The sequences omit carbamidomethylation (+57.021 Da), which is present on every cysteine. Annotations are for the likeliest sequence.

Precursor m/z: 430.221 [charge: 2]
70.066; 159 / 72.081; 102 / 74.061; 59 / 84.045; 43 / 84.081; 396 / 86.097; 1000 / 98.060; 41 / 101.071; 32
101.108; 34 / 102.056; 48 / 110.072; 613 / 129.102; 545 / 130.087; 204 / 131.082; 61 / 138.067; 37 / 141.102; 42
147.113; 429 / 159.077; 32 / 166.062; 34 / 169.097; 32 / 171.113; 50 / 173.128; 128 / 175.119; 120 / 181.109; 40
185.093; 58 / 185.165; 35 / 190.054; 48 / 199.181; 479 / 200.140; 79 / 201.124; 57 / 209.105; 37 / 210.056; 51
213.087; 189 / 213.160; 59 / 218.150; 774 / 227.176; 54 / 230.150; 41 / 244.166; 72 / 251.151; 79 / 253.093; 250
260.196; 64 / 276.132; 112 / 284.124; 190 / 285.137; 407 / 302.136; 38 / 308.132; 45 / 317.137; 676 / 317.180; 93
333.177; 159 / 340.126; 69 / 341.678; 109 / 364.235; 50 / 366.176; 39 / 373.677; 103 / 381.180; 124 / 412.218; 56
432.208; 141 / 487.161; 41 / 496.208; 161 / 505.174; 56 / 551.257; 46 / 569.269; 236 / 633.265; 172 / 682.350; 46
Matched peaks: 84.081 [K-NH3 immonium], 86.097 [L/I immonium], 101.108 [K immonium], 110.072 [H immonium], 129.102 [y1-H2O], 130.087 [y1-NH3], 147.113 [y1], 199.181 [a2], 227.176 [b2], 230.150 [y2-CH4SO], 251.151 [int(LH)], 253.093 [int(HD)], 285.137 [y5-CH4SO++], 308.132 [y5-H2O++], 317.137 [y5++], 317.180 [y3-CH4SO], 340.126 [int(HDS)], 341.678 [y6-CH4SO++], 364.235 [b3], 366.176 [int(LHD)], 373.677 [y6++], 381.180 [y3], 432.208 [y4-CH4SO], 487.161 [int(HDSM(ox))], 496.208 [y4], 569.269 [y5-CH4SO], 633.265 [y5], 682.350 [y6-CH4SO]
Sequence: LLHDSM(ox)K [99%]
PTMs: oxidation on M6
Stretches of unproven order: S5-M6

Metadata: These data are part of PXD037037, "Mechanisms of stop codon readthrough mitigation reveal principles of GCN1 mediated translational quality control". The study covers Caenorhabditis elegans and Homo sapiens. Proteolysis was carried out with trypsin. The fragmentation method was HCD, and the measurements were made on Q Exactive HF.